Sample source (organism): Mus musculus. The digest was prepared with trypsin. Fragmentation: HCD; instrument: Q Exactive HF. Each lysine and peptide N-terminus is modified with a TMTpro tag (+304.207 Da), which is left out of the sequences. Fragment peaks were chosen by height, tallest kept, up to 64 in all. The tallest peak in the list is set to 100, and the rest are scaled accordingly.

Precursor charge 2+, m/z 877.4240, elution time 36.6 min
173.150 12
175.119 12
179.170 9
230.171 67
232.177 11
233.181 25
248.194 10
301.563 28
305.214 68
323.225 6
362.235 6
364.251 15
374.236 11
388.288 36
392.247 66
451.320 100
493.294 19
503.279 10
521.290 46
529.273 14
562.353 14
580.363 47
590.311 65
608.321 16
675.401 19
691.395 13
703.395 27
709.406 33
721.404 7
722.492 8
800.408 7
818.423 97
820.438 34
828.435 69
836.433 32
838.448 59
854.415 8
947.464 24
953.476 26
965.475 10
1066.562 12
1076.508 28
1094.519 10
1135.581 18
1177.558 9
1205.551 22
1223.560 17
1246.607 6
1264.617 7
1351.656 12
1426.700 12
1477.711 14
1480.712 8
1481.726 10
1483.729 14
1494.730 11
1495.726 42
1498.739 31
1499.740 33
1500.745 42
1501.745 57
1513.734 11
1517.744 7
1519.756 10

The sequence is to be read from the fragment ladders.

Given a precursor m/z of 877.4240 and a charge of 2+, the neutral mass equals 1752.833 Da.

y ions read from the C-terminal end; the starting point is water plus a proton (19.018):
y1 451.320: +432.302 = K(+304.21)
y2 580.363: +129.043 = E
y3 709.406: +129.043 = E
y4 838.448: +129.042 = E
y5 953.476: +115.028 = D
y6 1066.562: +113.086 = L/I
From the last y ion up to MH+: 687.28 = residues left unassigned

b series, N-terminal end first, starting from the mass of a proton (1.007):
b1 392.247: +391.240 = S with the terminal +304.21
b2 521.290: +129.043 = E

Given the precursor mass, the b ion at 521.290 and the y ion at 1066.562 break bonds that are 167.00 apart: S(+79.97)

The spectrum is assigned to SES[+79.9663]LDEEEK, calculated mass 1752.832 Da. These steps cannot tell L from I.

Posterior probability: 0.99
Matched peaks: 451.320 [y1] | 818.423 [b5-H3PO4] | 828.435 [precursor-H3PO4(2+)] | 305.214 [tag ion] | 392.247 [b1] | 590.311 [b3-H3PO4] | 838.448 [y4] | 580.363 [y2] | 521.290 [b2] | 820.438 [y4-H2O] | 709.406 [y3] | 1076.508 [b7-H3PO4] | 703.395 [b4-H3PO4] | 953.476 [y5] | 947.464 [b6-H3PO4] | 1205.551 [b8-H3PO4] | 493.294 [a2] | 1135.581 [y7-H3PO4] | 364.251 [a1] | 562.353 [y2-H2O] | 691.395 [y3-H2O] | 1066.562 [y6] | 503.279 [b2-H2O] | 1264.617 [y8-H3PO4]